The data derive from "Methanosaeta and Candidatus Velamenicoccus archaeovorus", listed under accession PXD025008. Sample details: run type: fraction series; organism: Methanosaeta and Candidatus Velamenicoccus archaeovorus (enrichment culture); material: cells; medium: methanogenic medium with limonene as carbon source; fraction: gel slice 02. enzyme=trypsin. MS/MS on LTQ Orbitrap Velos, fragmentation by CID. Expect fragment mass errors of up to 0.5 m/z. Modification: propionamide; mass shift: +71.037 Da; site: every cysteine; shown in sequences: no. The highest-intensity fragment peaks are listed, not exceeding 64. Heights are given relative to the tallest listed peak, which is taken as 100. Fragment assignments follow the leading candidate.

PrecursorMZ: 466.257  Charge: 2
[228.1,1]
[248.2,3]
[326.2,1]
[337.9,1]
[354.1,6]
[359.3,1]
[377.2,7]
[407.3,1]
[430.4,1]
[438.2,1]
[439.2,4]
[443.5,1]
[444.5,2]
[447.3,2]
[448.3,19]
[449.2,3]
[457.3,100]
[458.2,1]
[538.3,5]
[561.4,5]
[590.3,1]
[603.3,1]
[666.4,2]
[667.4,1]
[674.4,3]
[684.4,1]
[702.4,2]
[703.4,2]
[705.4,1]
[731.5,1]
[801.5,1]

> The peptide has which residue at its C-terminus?
Lysine, i.e. K.

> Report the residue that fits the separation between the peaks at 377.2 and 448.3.
Here the gap is 71.1, a match for alanine (A) with its residue mass of 71.0.

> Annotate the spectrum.
y2 = 248.2, y3 = 377.2, y4 = 448.3, y5 = 561.4, y6 = 674.4, b6 = 684.4, b3-NH3 = 354.1, b5-NH3 = 538.3, prec-H2O²⁺ = 457.3, y4 M+1 = 449.2

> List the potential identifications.
1. QELLAETK (confidence 99%)

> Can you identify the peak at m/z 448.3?
m/z 448.3 is identified as y4, representing the last 4 residues (AETK), charge 1+.